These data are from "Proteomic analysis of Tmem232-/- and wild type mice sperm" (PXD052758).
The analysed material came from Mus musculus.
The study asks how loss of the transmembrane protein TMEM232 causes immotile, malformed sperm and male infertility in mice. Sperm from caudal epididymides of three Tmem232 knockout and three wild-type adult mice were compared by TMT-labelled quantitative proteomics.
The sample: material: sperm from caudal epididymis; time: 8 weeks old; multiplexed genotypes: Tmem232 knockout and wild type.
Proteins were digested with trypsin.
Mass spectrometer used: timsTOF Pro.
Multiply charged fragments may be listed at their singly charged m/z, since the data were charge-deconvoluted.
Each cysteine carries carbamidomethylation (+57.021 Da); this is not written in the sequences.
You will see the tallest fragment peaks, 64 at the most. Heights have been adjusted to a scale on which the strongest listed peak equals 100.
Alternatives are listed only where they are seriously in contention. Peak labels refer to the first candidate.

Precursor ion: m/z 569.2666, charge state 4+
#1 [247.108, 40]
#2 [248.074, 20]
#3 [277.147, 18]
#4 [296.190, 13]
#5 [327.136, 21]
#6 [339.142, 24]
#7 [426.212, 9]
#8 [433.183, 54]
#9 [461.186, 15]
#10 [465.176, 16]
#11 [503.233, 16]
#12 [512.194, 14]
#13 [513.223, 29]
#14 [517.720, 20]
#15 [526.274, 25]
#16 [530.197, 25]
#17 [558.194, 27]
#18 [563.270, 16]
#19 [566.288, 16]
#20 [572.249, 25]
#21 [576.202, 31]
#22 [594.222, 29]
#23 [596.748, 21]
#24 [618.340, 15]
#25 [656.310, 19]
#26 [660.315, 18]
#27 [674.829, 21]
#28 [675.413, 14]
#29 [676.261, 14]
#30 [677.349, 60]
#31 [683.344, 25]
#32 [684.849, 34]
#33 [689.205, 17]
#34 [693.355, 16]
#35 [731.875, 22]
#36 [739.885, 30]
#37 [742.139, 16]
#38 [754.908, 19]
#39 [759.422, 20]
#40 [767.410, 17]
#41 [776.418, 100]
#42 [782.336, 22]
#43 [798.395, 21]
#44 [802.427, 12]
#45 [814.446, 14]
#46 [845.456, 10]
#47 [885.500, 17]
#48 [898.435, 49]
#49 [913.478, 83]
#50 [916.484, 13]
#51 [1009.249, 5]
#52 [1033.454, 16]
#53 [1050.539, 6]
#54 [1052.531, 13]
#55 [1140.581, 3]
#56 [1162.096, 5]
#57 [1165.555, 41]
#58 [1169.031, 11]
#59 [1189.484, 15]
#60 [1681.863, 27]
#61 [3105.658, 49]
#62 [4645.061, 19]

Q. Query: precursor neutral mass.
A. Subtract 1.00728 from the m/z and multiply the result by 4: 2273.037 Da.

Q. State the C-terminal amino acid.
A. R, arginine.

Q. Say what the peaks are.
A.
- 677.349: y5
- 776.418: y6
- 913.478: y7
- 1050.539: y8
- 1165.555: y9
- 683.344: y11(2+)
- 739.885: y12(2+)
- 898.435: y15(2+)
- 594.222: b4
- 660.315: y5-NH3
- 674.829: y11-NH3(2+)
- 461.186: b3-H2O
- 576.202: b4-H2O
- 465.176: int YWD

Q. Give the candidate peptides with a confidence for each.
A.
1. EYWDMALTVDHHVFFAHR [near certain, 99%]